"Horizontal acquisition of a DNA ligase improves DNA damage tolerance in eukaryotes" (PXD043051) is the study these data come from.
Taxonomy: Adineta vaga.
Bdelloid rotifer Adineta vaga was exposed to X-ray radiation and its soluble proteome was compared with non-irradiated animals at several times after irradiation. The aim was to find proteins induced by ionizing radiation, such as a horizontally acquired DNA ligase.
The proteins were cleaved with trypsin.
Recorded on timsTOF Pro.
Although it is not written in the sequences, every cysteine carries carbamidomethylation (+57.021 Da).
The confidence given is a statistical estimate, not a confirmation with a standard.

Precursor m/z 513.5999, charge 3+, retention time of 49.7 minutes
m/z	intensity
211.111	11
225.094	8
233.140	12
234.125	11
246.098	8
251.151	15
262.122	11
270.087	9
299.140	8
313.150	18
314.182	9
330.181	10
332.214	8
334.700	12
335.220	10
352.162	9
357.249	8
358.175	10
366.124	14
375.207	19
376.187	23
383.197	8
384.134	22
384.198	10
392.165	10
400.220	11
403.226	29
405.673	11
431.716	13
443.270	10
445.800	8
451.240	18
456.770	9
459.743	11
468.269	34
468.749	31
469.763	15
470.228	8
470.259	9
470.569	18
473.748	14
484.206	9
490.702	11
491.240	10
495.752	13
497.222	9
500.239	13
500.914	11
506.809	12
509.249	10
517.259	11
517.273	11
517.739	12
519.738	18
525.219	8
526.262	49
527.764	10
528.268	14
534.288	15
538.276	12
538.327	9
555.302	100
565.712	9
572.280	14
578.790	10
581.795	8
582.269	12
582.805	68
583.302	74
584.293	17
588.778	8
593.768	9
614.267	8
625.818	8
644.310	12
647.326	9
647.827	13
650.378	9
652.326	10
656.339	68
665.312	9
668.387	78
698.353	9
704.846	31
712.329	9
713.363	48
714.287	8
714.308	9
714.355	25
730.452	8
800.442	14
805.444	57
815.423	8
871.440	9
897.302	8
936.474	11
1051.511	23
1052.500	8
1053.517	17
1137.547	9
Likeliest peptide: LNFIDMHLSHVGR (99%)
Chemical formula: C68H107N21O18S | Theoretical neutral mass: 1537.7824 Da | Error: -2.9 ppm | Explained intensity: 58% | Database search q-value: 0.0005 | Residues the ladder does not order: H10-R13
Marked peaks: 468.269 y4; 555.302 y5; 668.387 y6; 334.700 y6^2; 805.444 y7; 403.226 y7^2; 936.474 y8; 468.749 y8^2; 1051.511 y9; 526.262 y9^2; 582.805 y10^2; 656.339 y11^2; 713.363 y12^2; 375.207 b3; 314.182 y3-NH3; 451.240 y4-NH3; 538.276 y5-NH3; 650.378 y6-H2O; 459.743 y8-H2O^2; 517.259 y9-H2O^2; 517.739 y9-NH3^2; 647.326 y11-H2O^2; 647.827 y11-NH3^2; 704.846 y12-NH3^2; 211.111 b2-NH3; 358.175 b3-NH3; 1053.517 b9-H2O; 527.764 b9-NH3^2; 234.125 NF-CO internal; 251.151 HL internal; 262.122 NF internal; 376.187 FID internal; 384.134 DMH internal; 497.222 IDMH internal; 583.302 y10^2+i